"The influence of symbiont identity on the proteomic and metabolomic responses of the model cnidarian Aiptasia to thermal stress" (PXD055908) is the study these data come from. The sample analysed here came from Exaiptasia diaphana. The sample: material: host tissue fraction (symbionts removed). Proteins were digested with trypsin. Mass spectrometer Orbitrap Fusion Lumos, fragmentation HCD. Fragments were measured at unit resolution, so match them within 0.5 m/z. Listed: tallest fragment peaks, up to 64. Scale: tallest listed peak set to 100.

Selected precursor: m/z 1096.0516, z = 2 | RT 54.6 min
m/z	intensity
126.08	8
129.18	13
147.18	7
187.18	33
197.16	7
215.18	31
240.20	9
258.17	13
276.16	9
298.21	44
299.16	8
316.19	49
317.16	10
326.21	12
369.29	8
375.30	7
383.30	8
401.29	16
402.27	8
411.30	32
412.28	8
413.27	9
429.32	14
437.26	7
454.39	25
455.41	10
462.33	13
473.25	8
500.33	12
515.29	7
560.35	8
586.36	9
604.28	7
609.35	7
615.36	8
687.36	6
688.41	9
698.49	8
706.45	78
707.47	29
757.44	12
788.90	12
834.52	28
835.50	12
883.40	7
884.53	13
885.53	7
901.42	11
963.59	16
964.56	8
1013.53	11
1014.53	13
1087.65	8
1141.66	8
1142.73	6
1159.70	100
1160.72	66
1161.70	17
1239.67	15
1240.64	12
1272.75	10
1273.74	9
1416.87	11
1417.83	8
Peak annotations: 129.18 [y1-H2O], 147.18 [y1], 187.18 [a2], 197.16 [b2-H2O], 215.18 [b2], 258.17 [y2-H2O], 276.16 [y2], 298.21 [b3-H2O], 316.19 [b3], 375.30 [y3], 401.29 [a4], 411.30 [b4-H2O], 429.32 [b4], 462.33 [y4], 500.33 [b5], 609.35 [y5], 615.36 [b6], 688.41 [y6-H2O], 706.45 [y6], 707.47 [y6 isotope], 757.44 [b7-H2O], 788.90 [y14++], 834.52 [y7], 835.50 [y7 isotope], 901.42 [b9-H2O], 963.59 [y8], 964.56 [y8 isotope], 1014.53 [b10-H2O], 1141.66 [y10-H2O], 1159.70 [y10], 1160.72 [y10 isotope], 1272.75 [y11], 1273.74 [y11 isotope], 1416.87 [y13], 1417.83 [y13 isotope]
Top hit: DVTIADC(cam)GSLPVEKPFSVEK
Confidence: 0.99
Modifications: carbamidomethylation on C7
Formula: C96H155N23O33S
Calculated monoisotopic mass: 2190.0878 Da
Precursor error: +0.4 ppm
Intensity explained: 73%
Cleavages seen: 16 of 19
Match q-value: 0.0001